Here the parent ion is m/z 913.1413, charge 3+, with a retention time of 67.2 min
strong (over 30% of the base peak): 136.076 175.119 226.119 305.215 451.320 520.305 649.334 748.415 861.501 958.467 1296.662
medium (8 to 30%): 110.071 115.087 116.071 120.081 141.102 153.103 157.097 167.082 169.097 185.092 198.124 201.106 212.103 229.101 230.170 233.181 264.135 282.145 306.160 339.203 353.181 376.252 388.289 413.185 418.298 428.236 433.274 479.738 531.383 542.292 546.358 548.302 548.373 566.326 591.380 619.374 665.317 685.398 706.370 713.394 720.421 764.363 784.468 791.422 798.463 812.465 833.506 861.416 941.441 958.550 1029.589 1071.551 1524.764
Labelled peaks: 175.119 is y1+ +R | 306.160 is y2+ +M | 649.334 is y5+ +TLE | 764.363 is y6+ +D | 861.416 is y7+ +P | 958.467 is y8+ +P | 479.738 is y8++ | 1071.551 is y9+ +L | 1296.662 is y11+ +PQ | 1524.764 is y13+ +PM | 376.252 is b1+ +[TMTpro]-A | 433.274 is b2+ +G | 520.305 is b3+ +S | 619.374 is b4+ +V | 748.415 is b5+ +E | 861.501 is b6+ +L | 958.550 is b7+ +P | 1029.589 is b8+ +A | 941.441 is y8-NH3+ | 591.380 is a4+ | 720.421 is a5+ | 833.506 is a6+ | 141.102 is int(PA-CO) | 157.097 is int(PS-CO) | 167.082 is int(PS-H2O) | 169.097 is int(PA) | 185.092 is int(PS) | 198.124 is int(PQ-CO) | 201.106 is int(PM-CO) | 226.119 is int(PQ) | 229.101 is int(PM) | 264.135 is int(PSP-H2O) | 282.145 is int(PSP) | 339.203 is int(PQL) | 353.181 is int(PAPS) | 413.185 is int(PSPM) | 305.215 is cleaved tag
Likeliest peptide: [TMTpro]-AGSVELPAPSPMPQLPPDTLEMR 0.99
Modified residues: a TMTpro tag on the N-terminus | Elemental formula: C114[13C]7H198N28[15N]2O37S2 | Monoisotopic mass: 2736.4151 Da | Error: -4.8 ppm | Matched intensity: 67% | Bond coverage: 17 of 22 | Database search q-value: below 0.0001 | Source protein: Ribonuclease P protein subunit p25-like protein (RPP25L, Q8N5L8) | Protein positions: 7-29 | Organism: Homo sapiens | Measured neutral mass: 2736.402 Da

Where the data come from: Material from Homo sapiens was analysed. Sample conditions: strain: LNCaP; material: nuclear lysate. Proteins were cut into peptides with trypsin. The spectra come from Orbitrap Exploris 480, and fragmentation was by HCD.